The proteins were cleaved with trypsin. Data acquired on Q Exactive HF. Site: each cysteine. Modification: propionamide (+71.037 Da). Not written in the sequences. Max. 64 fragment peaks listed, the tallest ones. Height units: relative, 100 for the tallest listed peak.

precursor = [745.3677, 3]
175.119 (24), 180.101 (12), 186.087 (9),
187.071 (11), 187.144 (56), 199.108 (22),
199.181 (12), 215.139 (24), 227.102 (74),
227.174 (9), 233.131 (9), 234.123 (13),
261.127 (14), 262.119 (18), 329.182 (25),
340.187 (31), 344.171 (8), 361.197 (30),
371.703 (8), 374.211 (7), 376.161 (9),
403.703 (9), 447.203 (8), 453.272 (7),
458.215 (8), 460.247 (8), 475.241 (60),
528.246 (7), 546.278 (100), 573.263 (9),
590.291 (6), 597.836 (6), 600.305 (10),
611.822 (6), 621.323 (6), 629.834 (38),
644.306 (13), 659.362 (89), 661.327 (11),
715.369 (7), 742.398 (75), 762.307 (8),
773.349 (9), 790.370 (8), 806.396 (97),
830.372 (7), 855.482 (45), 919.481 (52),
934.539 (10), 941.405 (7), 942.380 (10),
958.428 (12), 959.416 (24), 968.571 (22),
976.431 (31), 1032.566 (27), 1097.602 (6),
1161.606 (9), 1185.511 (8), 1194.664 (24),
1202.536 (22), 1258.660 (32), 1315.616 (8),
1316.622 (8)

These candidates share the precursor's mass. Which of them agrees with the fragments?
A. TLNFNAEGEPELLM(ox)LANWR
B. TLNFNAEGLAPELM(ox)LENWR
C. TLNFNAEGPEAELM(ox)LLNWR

Option A. Totals of matched b and y ions: 21 for A, 8 for B and 9 for C.

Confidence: 99%
Assigned peaks:
* 175.119 = y1+ +R
* 361.197 = y2+ +W
* 475.241 = y3+ +N
* 546.278 = y4+ +A
* 659.362 = y5+ +L
* 806.396 = y6+ +M(ox)
* 403.703 = y6++
* 919.481 = y7+ +L
* 460.247 = y7++
* 1032.566 = y8+ +L
* 1161.606 = y9+ +E
* 1258.660 = y10+ +P
* 629.834 = y10++
* 215.139 = b2+ +TL
* 329.182 = b3+ +N
* 590.291 = b5+ +FN
* 661.327 = b6+ +A
* 790.370 = b7+ +E
* 976.431 = b9+ +GE
* 1202.536 = b11+ +PE
* 1315.616 = b12+ +L
* 344.171 = y2-NH3+
* 458.215 = y3-NH3+
* 742.398 = y6-CH4SO+
* 371.703 = y6-CH4SO++
* 855.482 = y7-CH4SO+
* 968.571 = y8-CH4SO+
* 1194.664 = y10-CH4SO+
* 597.836 = y10-CH4SO++
* 621.323 = y10-NH3++
* 573.263 = b5-NH3+
* 644.306 = b6-NH3+
* 773.349 = b7-NH3+
* 830.372 = b8-NH3+
* 958.428 = b9-H2O+
* 959.416 = b9-NH3+
* 1185.511 = b11-NH3+
* 187.144 = a2+
* 186.087 = NA internal
* 187.071 = EG internal
* 199.108 = EP-CO internal
* 199.181 = LL-CO internal
* 227.102 = EP internal
* 227.174 = LL internal
* 233.131 = LM(ox)-CO internal
* 234.123 = NF-CO internal
* 261.127 = LM(ox) internal
* 262.119 = NF internal
* 340.187 = PEL internal
* 374.211 = LLM(ox) internal
* 376.161 = NFN internal
* 453.272 = PELL internal
* 600.305 = PELLM(ox) internal
* 1316.622 = b12+ M+1